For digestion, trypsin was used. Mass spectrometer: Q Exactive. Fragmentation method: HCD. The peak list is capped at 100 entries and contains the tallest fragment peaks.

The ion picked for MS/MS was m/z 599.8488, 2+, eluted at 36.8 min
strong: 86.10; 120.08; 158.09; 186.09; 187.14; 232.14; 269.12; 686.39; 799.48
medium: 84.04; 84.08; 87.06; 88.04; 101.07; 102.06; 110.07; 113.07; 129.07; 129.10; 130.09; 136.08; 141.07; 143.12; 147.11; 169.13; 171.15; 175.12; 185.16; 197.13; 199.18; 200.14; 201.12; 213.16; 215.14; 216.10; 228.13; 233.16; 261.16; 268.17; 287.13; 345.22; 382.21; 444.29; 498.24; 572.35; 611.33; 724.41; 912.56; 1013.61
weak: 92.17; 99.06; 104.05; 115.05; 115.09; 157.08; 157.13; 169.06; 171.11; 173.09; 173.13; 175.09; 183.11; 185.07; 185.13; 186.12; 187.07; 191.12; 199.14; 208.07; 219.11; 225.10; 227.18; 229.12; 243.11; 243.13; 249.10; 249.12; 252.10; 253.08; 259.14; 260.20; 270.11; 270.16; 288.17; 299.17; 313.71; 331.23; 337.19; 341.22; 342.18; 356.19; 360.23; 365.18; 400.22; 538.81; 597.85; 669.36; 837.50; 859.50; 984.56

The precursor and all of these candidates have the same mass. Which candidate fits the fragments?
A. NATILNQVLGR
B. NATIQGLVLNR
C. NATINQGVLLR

A, i.e. NATILNQVLGR.

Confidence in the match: 99%
Peak labels:
- y1 +R, 175.12
- y2 +G, 232.14
- y3 +L, 345.22
- y4 +V, 444.29
- y5 +Q, 572.35
- y6 +N, 686.39
- y7 +L, 799.48
- y8 +I, 912.56
- y9 +T, 1013.61
- b2 +NA, 186.09
- b3 +T, 287.13
- b4 +I, 400.22
- y6-17, 669.36
- b2-17, 169.06
- b3-18, 269.12
- b3-17, 270.11
- b4-18, 382.21
- a1, 87.06
- a2, 158.09
- a3, 259.14
- internal-LG-28, 143.12
- internal-LG, 171.11
- internal-AT, 173.09
- internal-VL-28, 185.16
- internal-TI-28, 187.14
- internal-TI-18, 197.13
- internal-IL-28, 199.18
- internal-LN-28, 200.14
- internal-VL, 213.16
- internal-TI, 215.14
- internal-IL, 227.18
- internal-LN, 228.13
- internal-NQ, 243.11
- internal-ILN, 341.22
- internal-NQV, 342.18
- internal-LNQ, 356.19
- imm(Q-17), 84.04
- imm(L/I), 86.10
- imm(Q), 101.07